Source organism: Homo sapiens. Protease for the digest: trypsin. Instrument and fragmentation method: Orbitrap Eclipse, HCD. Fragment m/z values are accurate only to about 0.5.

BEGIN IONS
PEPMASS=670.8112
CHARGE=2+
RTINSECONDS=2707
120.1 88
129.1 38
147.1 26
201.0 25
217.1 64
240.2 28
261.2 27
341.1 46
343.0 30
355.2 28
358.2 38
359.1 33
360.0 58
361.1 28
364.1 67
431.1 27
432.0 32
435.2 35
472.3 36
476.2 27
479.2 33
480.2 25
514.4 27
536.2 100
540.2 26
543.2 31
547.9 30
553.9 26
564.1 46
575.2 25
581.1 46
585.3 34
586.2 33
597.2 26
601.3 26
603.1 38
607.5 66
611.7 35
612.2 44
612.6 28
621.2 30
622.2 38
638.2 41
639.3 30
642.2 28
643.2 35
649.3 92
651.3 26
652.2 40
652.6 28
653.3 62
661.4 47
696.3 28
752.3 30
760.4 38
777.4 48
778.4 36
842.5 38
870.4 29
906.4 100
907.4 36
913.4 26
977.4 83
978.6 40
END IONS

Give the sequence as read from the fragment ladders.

Precursor (2+) at m/z 670.8112: neutral mass 1339.608 Da.

The y-ion series, read from the C-terminus, with a start of 19.018 (water plus a proton):
y1 147.1: +128.1 = K/Q
y2 261.2: +114.1 = N
y4 479.2: +218.0 = possibly A + F, or A + M(+15.99), or C + D, or M + S
y5 536.2: +57.0 = G
y6 649.3: +113.1 = L/I
y7 777.4: +128.1 = K/Q
y8 906.4: +129.0 = E
y9 977.4: +71.0 = A
Interval from the last y ion to the full peptide (MH+): 363.2 = a stretch of undetermined residues

Beginning at a proton (1.007), read the b ions from the N-terminus:
b2 217.1: +216.1 = possibly C + L/I, or D + T, or E + S
b3 364.1: +147.0 = F
b4 435.2: +71.1 = A
b5 564.1: +128.9 = E

From these steps alone: (216.1 Da)FAE(K/Q)LG(218.0 Da)N(K/Q). Any L could be I.

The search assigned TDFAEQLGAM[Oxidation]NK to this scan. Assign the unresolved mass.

TD weighs 216.075, for the gap of 216.1.
AM[Oxidation] weighs 218.073, for the gap of 218.0.
The whole peptide comes to 1339.608 Da, against 1339.608 measured.

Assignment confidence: very high
Identified fragments:
imm(F) 120.1
y1-H2O+ 129.1
y1+ 147.1
b2+ 217.1
y2+ 261.2
b3+ 364.1
b4+ 435.2
y4+ 479.2
y5+ 536.2
y10-H2O++ 553.9
b5+ 564.1
y6+ 649.3
y7+ 777.4
y8+ 906.4
y8+ isotope 907.4
y9+ 977.4
y9+ isotope 978.6